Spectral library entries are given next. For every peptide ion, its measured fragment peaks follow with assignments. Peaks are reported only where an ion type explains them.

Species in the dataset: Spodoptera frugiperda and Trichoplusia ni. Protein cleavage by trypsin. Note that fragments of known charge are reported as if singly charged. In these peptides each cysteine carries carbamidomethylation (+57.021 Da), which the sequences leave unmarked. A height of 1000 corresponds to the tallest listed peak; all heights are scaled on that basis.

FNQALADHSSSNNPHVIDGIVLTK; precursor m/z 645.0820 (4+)
- 120.081 [1000] imm F
- 129.102 [57] y1-H2O
- 147.113 [143] y1
- 245.092 [132] b2-NH3
- 248.160 [190] y2
- 262.119 [200] b2
- 361.246 [158] y3
- 596.353 [112] y11^2+
- 730.052 [118] y21^3+
- 858.526 [325] y8
- 957.595 [108] y9
- 1680.898 [217] y16
- 1817.927 [104] y17
- 2004.013 [102] y19
- 2117.107 [337] y20
- 2299.179 [609] y22-NH3
- 2430.229 [230] y23
Conf.: almost certain

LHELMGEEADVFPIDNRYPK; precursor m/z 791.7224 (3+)
- 120.081 [113] imm F
- 129.103 [18] y1-H2O
- 147.113 [45] y1
- 223.155 [25] a2
- 244.166 [52] y2
- 251.151 [157] b2
- 316.116 [21] int. GEE
- 380.192 [117] b3
- 493.276 [53] b4
- 596.319 [16] int. PIDNR
- 624.319 [66] b5
- 677.373 [146] y5
- 759.381 [17] int. PIDNRY
- 810.387 [48] b7
- 905.483 [64] y7
- 985.512 [21] y8-NH3
- 1002.538 [1000] y8
- 1010.465 [22] b9
- 1062.015 [17] y18^2+
- 1107.481 [16] b10-H2O
- 1125.489 [303] b10
- 1149.605 [38] y9
- 1224.560 [109] b11
- 1248.686 [16] y10
- 1363.706 [20] y11
Conf.: almost certain